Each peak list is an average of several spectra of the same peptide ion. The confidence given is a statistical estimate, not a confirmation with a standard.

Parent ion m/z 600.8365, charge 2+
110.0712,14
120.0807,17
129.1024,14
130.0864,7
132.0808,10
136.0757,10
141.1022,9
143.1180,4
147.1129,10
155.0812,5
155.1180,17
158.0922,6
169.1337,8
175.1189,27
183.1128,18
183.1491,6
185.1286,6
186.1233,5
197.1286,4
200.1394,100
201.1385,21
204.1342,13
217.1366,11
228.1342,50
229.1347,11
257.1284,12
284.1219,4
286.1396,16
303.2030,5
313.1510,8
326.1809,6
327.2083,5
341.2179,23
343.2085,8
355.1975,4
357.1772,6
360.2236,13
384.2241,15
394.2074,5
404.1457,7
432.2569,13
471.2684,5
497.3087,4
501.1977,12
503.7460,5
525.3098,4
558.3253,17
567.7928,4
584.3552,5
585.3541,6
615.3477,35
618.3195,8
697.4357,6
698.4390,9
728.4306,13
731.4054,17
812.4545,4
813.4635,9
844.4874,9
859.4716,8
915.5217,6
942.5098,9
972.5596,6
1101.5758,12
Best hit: N[Deamidated]ILMIGPTGVGK
ID confidence: very strong
Modifications: deamidation on N1 | Chemical formula: C53H93N13O16S | Theoretical neutral mass: 1199.6584 Da | Matched intensity: 19% | Backbone bonds with an ion: 9 of 11 | Taxon: Escherichia coli | Residues the ladder does not order: N1-I2, P7-T8
Peak annotations: y1-H2O 129.1024; y1-NH3 130.0864; y1 147.1129; y2-H2O 186.1233; y2 204.1342; y3 303.2030; y4 360.2236; y6 558.3253; y7 615.3477; y8 728.4306; y9 859.4716; y10 972.5596

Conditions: In terms of species, the sample is from Escherichia coli. Spectra were acquired by HCD fragmentation.